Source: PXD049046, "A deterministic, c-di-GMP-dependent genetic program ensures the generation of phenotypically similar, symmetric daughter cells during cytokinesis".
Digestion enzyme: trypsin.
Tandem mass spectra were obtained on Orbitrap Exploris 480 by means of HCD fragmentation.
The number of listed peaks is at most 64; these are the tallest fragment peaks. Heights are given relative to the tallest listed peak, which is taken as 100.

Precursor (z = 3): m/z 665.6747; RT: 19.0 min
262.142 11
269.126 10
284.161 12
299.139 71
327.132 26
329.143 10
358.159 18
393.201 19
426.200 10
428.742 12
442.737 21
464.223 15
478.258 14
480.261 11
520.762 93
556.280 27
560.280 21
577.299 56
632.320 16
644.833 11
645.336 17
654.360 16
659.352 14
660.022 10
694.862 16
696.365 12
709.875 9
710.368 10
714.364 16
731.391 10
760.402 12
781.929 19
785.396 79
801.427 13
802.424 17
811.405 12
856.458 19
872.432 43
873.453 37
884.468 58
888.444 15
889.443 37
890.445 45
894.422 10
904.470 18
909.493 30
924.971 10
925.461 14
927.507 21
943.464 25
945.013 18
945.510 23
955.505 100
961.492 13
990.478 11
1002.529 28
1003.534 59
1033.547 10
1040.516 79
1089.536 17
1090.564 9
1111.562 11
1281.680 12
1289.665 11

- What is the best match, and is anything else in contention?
  GITRPEMVAPASAHPAFDK [almost certain]

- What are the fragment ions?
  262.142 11 y2
269.126 10 none
284.161 12 none
299.139 71 none
327.132 26 none
329.143 10 none
358.159 18 none
393.201 19 b7++
426.200 10 none
428.742 12 none
442.737 21 b8++
464.223 15 internal PASAH
478.258 14 b9++
480.261 11 none
520.762 93 y10++
556.280 27 y11++
560.280 21 y5-NH3
577.299 56 y5
632.320 16 b13-H2O++
644.833 11 none
645.336 17 none
654.360 16 b6
659.352 14 none
660.022 10 none
694.862 16 none
696.365 12 none
709.875 9 b14++
710.368 10 none
714.364 16 y6
731.391 10 none
760.402 12 none
781.929 19 none
785.396 79 b7
801.427 13 none
802.424 17 none
811.405 12 none
856.458 19 none
872.432 43 y8
873.453 37 none
884.468 58 b8
888.444 15 none
889.443 37 none
890.445 45 none
894.422 10 none
904.470 18 none
909.493 30 none
924.971 10 b18++
925.461 14 y9-H2O
927.507 21 a9
943.464 25 y9
945.013 18 none
945.510 23 none
955.505 100 b9
961.492 13 none
990.478 11 none
1002.529 28 none
1003.534 59 none
1033.547 10 none
1040.516 79 y10
1089.536 17 none
1090.564 9 none
1111.562 11 y11
1281.680 12 b13
1289.665 11 none

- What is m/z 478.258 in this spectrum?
  The peak at m/z 478.258 is b9++: the first 9 residues (GITRPEMVA), charge 2+.